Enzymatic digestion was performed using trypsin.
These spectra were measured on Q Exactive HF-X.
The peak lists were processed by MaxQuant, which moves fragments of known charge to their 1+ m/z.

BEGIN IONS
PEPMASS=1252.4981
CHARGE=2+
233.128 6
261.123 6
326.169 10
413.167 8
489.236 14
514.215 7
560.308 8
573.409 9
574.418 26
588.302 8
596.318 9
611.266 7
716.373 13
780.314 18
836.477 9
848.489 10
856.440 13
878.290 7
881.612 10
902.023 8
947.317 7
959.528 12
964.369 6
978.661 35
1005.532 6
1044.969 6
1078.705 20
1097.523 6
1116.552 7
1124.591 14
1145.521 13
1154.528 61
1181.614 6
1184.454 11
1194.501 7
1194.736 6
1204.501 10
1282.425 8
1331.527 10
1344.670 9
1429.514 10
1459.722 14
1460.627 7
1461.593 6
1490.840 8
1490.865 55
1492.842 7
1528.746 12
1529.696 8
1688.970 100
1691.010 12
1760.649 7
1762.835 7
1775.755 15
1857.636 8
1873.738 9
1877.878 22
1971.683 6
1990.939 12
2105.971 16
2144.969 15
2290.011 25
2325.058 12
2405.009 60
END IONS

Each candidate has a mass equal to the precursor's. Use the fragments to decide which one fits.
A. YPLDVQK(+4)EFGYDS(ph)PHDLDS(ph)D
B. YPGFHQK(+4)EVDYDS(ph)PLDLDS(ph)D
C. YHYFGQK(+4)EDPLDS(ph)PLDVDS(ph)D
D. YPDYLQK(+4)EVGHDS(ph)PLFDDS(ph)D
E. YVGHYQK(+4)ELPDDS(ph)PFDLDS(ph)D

A fits best.

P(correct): 99%
Fragment annotation:
- 233.128: a2
- 261.123: b2
- 326.169: internal PLD
- 489.236: b4
- 560.308: a5
- 588.302: b5
- 716.373: b6
- 780.314: y7-H3PO4
- 848.489: b7
- 878.290: y7
- 947.317: y8-H3PO4
- 959.528: b8-H2O
- 1044.969: b17 2+
- 1124.591: b9
- 1181.614: b10
- 1282.425: y11-H3PO4
- 1344.670: b11
- 1429.514: y12-H3PO4
- 1459.722: b12
- 1528.746: b13-H3PO4
- 1762.835: b15-H3PO4
- 1877.878: b16-H3PO4
- 1990.939: b17-H3PO4
- 2105.971: b18-H3PO4